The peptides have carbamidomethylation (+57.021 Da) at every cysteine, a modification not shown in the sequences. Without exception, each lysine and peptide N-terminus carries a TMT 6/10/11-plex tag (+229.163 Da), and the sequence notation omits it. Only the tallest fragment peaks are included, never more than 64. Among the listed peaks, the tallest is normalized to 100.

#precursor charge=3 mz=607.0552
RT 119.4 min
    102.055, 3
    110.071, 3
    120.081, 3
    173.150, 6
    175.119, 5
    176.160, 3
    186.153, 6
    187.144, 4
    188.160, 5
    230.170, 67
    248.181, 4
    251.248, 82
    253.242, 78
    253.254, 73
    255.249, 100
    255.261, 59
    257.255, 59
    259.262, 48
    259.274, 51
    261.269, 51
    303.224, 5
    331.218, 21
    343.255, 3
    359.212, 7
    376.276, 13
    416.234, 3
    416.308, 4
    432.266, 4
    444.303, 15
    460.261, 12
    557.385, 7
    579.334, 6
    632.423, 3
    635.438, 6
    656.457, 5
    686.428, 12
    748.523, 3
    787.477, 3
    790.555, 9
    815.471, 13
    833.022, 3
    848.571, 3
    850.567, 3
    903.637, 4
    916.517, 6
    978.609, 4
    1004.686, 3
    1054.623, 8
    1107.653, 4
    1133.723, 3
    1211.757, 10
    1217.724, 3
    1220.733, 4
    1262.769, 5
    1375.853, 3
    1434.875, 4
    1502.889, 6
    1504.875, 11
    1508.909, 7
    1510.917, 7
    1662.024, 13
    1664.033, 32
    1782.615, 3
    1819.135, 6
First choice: TLLEETLGKK
Assignment confidence: highly likely
Molecular formula: C74[13C]12H150N15[15N]3O23; Source protein: Lysophosphatidic acid phosphatase type 6 (MGAL_10B025704, A0A8B6HA94); Protein positions: 160-169; Measured neutral mass: 1818.144 Da
Peak assignments:
376.28: y1 +K
790.56: y3 +GK
903.64: y4 +L
1004.69: y5 +T
1133.72: y6 +E
1262.77: y7 +E
1375.85: y8 +L
331.22: b1 +T
444.30: b2 +L
557.39: b3 +L
686.43: b4 +E
815.47: b5 +E
916.52: b6 +T
303.22: a1
416.31: a2
787.48: a5
102.06: E immonium
230.17: cleaved tag

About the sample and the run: The sample was prepared from Mytilus galloprovincialis. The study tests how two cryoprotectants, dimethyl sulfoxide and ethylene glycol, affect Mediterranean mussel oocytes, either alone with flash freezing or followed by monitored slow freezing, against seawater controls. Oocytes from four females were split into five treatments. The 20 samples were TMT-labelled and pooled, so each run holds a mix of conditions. Experimental condition: material: oocytes; multiplexed conditions: seawater control, DMSO 1.5 M, ethylene glycol 1.5 M, each cryoprotectant with flash freezing or monitored slow freezing; fraction: 6. Proteins were cut into peptides with trypsin. Recorded on LTQ Orbitrap Elite.